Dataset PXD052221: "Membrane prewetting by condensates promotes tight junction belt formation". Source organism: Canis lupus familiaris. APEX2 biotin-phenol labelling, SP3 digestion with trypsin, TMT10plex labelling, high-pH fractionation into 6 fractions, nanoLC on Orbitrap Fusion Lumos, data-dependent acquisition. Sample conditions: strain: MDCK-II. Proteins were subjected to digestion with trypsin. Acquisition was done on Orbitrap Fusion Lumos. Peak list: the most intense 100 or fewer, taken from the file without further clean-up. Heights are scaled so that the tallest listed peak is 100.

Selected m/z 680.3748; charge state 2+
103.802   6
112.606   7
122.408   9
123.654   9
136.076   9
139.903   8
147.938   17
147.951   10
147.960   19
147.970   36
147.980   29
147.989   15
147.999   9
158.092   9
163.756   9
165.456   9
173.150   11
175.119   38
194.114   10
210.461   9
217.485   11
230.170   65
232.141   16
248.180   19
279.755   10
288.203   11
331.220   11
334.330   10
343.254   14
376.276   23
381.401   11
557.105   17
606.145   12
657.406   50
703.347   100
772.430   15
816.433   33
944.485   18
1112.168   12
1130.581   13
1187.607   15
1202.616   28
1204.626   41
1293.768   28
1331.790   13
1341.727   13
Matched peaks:
158.092 y1-NH3+
175.119 y1+
230.170 tag ion
288.203 y2+
331.220 b1+
657.406 y5+
703.347 b4+
772.430 y6+
816.433 b5+
944.485 b6+
Likeliest peptide: [TMT6plex]-TQEDLQQLR
Confidence in the match: 99%
Chemical formula: C54[13C]4H99N16[15N]O20; Intensity explained: 39%; Bond coverage: 7 of 8; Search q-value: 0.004; Taxon: Canis lupus; Neutral mass: 1358.735 Da; Order taken from the database: Q2-E3